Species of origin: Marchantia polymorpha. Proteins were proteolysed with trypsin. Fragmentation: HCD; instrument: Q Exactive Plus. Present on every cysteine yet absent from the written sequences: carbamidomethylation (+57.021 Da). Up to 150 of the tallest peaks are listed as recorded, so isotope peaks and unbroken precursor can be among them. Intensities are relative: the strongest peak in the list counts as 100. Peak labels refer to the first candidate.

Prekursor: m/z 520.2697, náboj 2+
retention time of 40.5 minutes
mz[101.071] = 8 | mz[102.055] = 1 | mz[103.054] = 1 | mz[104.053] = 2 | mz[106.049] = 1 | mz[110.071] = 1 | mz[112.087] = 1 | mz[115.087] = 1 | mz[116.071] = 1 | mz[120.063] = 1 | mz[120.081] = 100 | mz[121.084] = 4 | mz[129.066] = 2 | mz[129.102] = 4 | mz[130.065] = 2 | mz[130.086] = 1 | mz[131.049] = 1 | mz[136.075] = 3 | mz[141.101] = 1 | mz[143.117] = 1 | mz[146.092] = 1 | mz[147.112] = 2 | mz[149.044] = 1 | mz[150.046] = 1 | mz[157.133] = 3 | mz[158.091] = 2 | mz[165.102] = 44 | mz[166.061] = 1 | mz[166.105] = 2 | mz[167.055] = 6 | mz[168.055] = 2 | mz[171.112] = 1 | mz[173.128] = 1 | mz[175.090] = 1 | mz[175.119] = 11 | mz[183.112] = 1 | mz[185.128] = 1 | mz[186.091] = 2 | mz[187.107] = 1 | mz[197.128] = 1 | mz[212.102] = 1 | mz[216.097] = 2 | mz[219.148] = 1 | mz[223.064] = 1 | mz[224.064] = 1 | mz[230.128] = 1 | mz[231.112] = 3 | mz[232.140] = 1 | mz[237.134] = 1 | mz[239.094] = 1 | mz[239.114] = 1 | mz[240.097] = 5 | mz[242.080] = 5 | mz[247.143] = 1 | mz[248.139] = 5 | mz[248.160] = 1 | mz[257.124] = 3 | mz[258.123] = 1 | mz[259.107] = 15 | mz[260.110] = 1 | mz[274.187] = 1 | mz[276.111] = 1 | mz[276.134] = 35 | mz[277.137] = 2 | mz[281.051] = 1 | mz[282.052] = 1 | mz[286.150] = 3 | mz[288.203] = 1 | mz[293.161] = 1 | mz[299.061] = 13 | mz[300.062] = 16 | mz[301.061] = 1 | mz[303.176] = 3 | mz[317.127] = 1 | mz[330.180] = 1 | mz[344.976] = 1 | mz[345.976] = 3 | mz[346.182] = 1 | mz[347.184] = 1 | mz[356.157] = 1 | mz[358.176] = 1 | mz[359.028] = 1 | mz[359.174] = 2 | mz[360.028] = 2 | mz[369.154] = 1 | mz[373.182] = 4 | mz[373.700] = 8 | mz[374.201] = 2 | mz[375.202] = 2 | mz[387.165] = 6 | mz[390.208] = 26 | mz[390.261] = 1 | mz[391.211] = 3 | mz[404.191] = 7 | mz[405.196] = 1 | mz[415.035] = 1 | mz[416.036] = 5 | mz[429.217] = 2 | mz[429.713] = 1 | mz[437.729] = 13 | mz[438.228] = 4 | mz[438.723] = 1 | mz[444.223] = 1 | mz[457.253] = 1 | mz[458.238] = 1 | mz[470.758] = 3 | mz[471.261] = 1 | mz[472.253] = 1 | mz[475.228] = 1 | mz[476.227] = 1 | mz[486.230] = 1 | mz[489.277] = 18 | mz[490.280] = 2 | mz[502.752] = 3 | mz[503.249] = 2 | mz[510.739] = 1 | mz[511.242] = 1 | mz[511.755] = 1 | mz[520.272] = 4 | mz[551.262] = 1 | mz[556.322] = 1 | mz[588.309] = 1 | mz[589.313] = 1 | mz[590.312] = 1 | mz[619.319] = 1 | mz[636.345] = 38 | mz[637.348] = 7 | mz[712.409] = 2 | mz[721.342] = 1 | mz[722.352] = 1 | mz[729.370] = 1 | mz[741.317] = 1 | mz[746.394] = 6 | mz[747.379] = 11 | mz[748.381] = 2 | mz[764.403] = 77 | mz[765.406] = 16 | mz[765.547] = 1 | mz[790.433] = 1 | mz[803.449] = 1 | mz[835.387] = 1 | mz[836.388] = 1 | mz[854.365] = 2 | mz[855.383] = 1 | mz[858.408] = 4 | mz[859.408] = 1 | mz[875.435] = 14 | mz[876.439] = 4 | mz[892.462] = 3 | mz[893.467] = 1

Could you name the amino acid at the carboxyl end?
Arginine (R).

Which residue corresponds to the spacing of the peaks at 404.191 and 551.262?
Observed 147.071, residue mass 147.068, matched to phenylalanine (F).

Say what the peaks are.
120.08 is F immonium, 764.40 is y6, 636.35 is y5, 276.13 is b2, 390.21 is y3, 489.28 is y4, 765.41 is y6 M+1, 259.11 is b2-NH3, 875.44 is y7-NH3, 437.73 is y7-H2O++, 747.38 is y6-NH3, 175.12 is y1, 373.70 is y6-H2O++, 101.07 is Q immonium, 637.35 is y5 M+1, 404.19 is b3, 746.39 is y6-H2O, 387.17 is b3-NH3, 248.14 is a2, 373.18 is y3-NH3, 438.23 is y7-H2O++ M+1, 121.08 is F immonium M+1, 876.44 is y7-NH3 M+1, 892.46 is y7, 303.18 is y2, 257.12 is internal QQ, 286.15 is y2-NH3, 391.21 is y3 M+1, 277.14 is b2 M+1, 748.38 is y6-NH3 M+1, 374.20 is y6-H2O++ M+1, 490.28 is y4 M+1, 216.10 is internal SQ, 375.20 is internal QFV, 158.09 is y1-NH3, 219.15 is internal FV-CO, 619.32 is y5-NH3, 511.76 is parent-NH3++, 187.11 is internal VS, 258.12 is b2-H2O, 551.26 is b4, 472.25 is y4-NH3, 260.11 is b2-NH3 M+1, 112.09 is R-NH3 immonium, 247.14 is internal FV, 405.20 is b3 M+1, 893.47 is y7 M+1

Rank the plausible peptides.
1. FQQFVSQR, 99%